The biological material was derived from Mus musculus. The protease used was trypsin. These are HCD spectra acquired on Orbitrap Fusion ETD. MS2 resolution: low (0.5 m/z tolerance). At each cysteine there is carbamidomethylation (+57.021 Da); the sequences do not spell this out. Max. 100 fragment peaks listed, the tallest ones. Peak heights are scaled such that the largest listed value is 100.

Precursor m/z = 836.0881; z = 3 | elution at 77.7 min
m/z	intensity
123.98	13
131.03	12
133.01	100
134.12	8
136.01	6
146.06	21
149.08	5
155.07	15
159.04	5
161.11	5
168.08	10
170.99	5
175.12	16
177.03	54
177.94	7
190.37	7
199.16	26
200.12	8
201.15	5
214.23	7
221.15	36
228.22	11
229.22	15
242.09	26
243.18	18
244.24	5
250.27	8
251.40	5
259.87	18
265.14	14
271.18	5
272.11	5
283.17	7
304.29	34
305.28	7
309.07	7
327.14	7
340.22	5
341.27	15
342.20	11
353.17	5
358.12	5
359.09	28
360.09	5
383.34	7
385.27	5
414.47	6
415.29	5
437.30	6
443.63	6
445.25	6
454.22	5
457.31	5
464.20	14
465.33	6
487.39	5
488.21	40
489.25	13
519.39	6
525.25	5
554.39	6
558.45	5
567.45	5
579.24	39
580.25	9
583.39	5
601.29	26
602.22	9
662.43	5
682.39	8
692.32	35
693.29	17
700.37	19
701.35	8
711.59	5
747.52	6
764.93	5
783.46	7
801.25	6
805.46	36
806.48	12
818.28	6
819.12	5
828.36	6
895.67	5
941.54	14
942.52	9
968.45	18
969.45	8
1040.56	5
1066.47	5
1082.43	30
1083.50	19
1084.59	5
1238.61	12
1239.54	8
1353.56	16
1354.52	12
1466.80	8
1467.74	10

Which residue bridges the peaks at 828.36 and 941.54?
Observed difference: 113.18. Matching residue: leucine or isoleucine (L/I). Residue mass: 113.08.

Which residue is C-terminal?
The residue is arginine (R).

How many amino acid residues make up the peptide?
21 residues long.

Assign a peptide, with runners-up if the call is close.
(carb)-SEVELVQLVIDGVNYLIDCER
Confidence: 0.90

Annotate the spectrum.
{"131.03": "b1", "136.01": "imm Y", "175.12": "y1", "242.09": "b2-H2O", "304.29": "y2", "359.09": "b3", "360.09": "b3+i", "464.20": "y3", "465.33": "y3+i", "488.21": "b4", "489.25": "b4+i", "579.24": "y4", "580.25": "y4+i", "601.29": "b5", "602.22": "b5+i", "682.39": "b6-H2O", "692.32": "y5", "693.29": "y5+i", "700.37": "b6", "701.35": "b6+i", "783.46": "y13²⁺", "805.46": "y6", "806.48": "y6+i", "828.36": "b7", "941.54": "b8", "942.52": "b8+i", "968.45": "y7", "969.45": "y7+i", "1040.56": "b9", "1082.43": "y8", "1083.50": "y8+i", "1238.61": "y10", "1239.54": "y10+i", "1353.56": "y11", "1354.52": "y11+i", "1466.80": "y12"}

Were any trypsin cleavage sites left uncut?
None.

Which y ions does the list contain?
y1, y2, y3, y4, y5, y6, y7, y8, y10, y11, y12 and y13.

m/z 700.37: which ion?
The ion observed at m/z 700.37 is b6. It represents the first 6 residues (SEVELV), charge 1+.